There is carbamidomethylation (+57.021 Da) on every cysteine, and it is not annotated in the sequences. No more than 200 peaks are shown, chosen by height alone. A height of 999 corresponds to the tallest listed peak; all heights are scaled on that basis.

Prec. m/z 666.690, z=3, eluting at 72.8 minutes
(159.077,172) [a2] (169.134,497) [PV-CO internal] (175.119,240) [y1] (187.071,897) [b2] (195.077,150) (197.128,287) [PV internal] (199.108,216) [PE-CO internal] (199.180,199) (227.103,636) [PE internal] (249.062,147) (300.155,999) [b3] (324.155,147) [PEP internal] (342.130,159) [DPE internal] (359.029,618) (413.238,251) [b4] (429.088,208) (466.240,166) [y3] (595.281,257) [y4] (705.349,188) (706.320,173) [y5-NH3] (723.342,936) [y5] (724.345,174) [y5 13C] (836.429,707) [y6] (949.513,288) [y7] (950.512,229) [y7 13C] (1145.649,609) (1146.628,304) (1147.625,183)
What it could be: {"GELLVDPEPVLLQEYQR": "99%"}
Modifications: none; Monoisotopic mass: 1997.0470 Da; Matched intensity: 74%; Backbone bonds with an ion: 9 of 16; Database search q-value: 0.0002; Organism: Escherichia coli; Observed mass: 1997.048 Da; Order not fixed by the main ion series: G1-E2, V5-V10, Y15-Q16

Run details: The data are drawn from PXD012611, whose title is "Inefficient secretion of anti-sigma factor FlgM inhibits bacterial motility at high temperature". Taxon: Escherichia coli. The protein sample was treated with trypsin for digestion. The instrument used was Q Exactive.